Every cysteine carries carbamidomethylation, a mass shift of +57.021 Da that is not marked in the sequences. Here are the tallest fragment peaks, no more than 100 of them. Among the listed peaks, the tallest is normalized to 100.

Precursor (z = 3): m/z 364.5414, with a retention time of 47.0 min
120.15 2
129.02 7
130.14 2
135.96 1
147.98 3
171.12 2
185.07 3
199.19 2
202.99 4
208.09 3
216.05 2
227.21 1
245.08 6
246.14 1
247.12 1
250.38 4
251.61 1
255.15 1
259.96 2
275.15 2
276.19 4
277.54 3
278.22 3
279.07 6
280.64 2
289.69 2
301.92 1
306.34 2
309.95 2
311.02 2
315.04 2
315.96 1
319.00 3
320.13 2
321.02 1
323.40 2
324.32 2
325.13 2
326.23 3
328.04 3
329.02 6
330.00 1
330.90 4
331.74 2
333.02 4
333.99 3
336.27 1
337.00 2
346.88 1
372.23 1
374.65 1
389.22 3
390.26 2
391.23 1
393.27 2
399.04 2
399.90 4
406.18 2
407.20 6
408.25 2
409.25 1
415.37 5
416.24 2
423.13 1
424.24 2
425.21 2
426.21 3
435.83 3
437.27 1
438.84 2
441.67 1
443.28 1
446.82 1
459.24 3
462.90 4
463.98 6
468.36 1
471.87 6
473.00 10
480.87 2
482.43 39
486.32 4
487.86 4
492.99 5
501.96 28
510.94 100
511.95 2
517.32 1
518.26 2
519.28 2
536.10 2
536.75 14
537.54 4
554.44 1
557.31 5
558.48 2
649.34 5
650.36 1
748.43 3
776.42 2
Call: AGSKVYKLPE
Match confidence: 99%
Modifications: none; Chemical formula: C50H82N12O15; Mass error: +0.1 ppm; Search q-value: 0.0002; Protein: Fatty acid synthase subunit beta (fas1, Q9UUG0); Protein's organism: Schizosaccharomyces pombe; Order not shown by the fragments: K7-L8
Assignments:
m/z 129.02: b2
m/z 147.98: y1
m/z 216.05: b3
m/z 245.08: y2
m/z 473.00: b9 2+
m/z 482.43: y8 2+
m/z 486.32: y4
m/z 501.96: y9-H2O 2+
m/z 510.94: y9 2+
m/z 649.34: y5
m/z 650.36: y5 M+1
m/z 748.43: y6

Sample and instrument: Species: Schizosaccharomyces pombe OY26. Proteins were subjected to digestion with Glu-C. Peptides were fragmented with CID and the spectra were recorded on LTQ Orbitrap Elite. Fragment masses are of low resolution, good to about 0.5 m/z.